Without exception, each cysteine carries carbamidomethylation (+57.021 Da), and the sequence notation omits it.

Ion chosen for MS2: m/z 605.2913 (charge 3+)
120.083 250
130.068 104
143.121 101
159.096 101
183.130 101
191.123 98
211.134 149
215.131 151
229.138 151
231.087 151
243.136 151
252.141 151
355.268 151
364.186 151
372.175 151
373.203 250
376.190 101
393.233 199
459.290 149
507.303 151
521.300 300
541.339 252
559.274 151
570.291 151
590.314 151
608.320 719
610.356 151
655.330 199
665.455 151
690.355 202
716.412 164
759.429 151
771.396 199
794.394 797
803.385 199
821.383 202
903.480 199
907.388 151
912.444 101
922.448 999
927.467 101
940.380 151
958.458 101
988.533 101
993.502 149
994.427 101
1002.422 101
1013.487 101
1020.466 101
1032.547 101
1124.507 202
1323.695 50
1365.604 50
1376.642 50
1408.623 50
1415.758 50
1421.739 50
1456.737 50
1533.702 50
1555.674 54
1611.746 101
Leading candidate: QLSLTM(ox)MAQWSQFAR (prob. 0.85); or QLSLTMM(ox)AQWSQFAR (prob. 0.10)
The doubt is over which residue is modified.
Formula: C79H124N22O23S2
Error: -7.2 ppm
Explained intensity: 46%
Precursor neutral mass: 1812.852 Da
Order not shown by the fragments: Q1-M6, F13-R15
Fragment matches (top candidate):
| m/z | ion |
|---|---|
| 393.233 | y3 |
| 521.300 | y4 |
| 608.320 | y5 |
| 794.394 | y6 |
| 922.448 | y7 |
| 993.502 | y8 |
| 1124.507 | y9 |
| 690.355 | b6 |
| 821.383 | b7 |
| 1020.466 | b9 |
| 229.138 | y2-NH3 |
| 376.190 | y3-NH3 |
| 590.314 | y5-H2O |
| 1555.674 | y13-NH3 |
| 803.385 | b7-H2O |
| 120.083 | F immonium |

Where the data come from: The protease here was trypsin.